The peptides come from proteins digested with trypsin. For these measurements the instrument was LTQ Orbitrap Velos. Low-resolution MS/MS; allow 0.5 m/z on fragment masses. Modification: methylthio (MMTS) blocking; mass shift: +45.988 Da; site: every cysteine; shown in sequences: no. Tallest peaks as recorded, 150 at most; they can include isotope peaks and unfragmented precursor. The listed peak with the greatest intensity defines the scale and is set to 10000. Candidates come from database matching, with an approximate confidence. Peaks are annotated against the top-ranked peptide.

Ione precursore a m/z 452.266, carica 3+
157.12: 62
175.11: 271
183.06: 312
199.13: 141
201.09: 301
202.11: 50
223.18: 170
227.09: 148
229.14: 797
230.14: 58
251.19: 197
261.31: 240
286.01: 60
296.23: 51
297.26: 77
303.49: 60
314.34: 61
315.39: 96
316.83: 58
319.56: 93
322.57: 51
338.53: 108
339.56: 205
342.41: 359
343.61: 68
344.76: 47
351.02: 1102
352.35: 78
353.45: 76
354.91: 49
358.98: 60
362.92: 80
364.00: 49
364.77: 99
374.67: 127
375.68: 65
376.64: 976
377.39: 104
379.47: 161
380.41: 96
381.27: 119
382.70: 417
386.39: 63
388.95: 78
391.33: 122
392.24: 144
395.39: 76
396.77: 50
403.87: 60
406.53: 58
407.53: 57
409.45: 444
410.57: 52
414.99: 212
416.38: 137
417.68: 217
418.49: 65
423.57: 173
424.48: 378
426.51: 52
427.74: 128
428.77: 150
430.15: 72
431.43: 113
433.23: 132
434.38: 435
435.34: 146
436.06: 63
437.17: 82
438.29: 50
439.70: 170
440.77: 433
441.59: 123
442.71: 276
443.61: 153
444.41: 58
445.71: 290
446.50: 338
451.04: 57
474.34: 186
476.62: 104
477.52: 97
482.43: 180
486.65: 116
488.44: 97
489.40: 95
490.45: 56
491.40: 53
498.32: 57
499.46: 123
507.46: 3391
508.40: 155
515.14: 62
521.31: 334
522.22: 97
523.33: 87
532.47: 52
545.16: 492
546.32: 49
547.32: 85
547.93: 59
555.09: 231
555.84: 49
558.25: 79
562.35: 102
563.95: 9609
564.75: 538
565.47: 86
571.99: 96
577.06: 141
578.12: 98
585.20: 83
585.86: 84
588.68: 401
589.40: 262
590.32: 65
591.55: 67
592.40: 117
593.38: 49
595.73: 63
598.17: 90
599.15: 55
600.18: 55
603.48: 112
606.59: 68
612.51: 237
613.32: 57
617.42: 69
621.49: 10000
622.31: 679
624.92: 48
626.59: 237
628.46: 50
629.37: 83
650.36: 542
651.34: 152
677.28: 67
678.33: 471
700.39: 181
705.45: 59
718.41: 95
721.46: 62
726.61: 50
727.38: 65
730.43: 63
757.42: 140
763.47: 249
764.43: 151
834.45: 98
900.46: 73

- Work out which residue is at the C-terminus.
  The residue is arginine (R).

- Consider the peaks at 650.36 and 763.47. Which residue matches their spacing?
  The separation is 113.11, consistent with leucine or isoleucine (L/I) at residue mass 113.08.

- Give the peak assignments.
  y1 175.11, y4 521.31, y4^2 261.31, y5 650.36, y6 763.47, y8^2 507.46, y9^2 563.95, y9^3 376.64, y10^2 621.49, b2 229.14, b7^2 417.68, a2 201.09, y4 M+1 522.22, y5 M+1 651.34, y6 M+1 764.43

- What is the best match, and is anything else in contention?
  IDILHLEFAKR (99%)

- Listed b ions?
  b2 and b7.

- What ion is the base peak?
  The peak at m/z 621.49 is y10^2: the last 10 residues (DILHLEFAKR), charge 2+.

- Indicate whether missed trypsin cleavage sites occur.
  Count: 1. Location: after K10.

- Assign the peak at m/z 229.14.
  m/z 229.14: b2, the first 2 residues (ID), charge 1+.